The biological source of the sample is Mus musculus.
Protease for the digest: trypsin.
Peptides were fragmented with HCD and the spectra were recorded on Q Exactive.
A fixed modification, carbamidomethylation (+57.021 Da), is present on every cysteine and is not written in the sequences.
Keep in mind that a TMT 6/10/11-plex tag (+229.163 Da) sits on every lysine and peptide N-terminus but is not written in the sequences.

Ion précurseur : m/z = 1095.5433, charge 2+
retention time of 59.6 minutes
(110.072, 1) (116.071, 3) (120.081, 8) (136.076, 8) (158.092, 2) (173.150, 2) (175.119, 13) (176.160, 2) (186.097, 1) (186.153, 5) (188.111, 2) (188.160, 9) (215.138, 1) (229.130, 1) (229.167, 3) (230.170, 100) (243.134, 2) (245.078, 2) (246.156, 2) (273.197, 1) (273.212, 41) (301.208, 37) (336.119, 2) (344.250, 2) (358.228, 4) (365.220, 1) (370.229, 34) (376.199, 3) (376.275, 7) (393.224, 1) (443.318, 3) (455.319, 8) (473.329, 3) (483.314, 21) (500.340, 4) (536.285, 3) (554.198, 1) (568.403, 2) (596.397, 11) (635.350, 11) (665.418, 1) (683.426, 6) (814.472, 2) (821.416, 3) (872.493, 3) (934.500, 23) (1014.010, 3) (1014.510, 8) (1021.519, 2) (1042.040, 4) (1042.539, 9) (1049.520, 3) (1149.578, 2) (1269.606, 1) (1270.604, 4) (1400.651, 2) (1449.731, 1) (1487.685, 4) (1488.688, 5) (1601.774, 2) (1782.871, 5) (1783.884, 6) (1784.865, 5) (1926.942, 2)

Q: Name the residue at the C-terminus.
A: The residue is arginine (R).

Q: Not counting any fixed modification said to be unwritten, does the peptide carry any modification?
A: Yes. Mods: oxidation on M6 and methylation on E14.

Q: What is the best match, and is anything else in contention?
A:
1. ACLISM(ox)GYDLGEVE(me)FAR [0.90]

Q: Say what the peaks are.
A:
120.081	F immonium
136.076	Y immonium
158.092	y1-NH3
175.119	y1
229.130	y2-NH3
230.170	cleaved tag
246.156	y2
273.212	a1
301.208	b1
336.119	GYD internal
376.199	y3-NH3
393.224	y3
536.285	y4
635.350	y5
821.416	y7
934.500	y8
1049.520	y9
1269.606	y11

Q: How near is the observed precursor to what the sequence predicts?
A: Error +0.9 ppm vs. calculated m/z 1095.5423.

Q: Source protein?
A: Alpha-actinin-3 (Actn3, O88990), residues 786 to 802.

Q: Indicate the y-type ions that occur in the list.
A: y1, y2, y3, y4, y5, y7, y8, y9 and y11.

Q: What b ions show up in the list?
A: b1.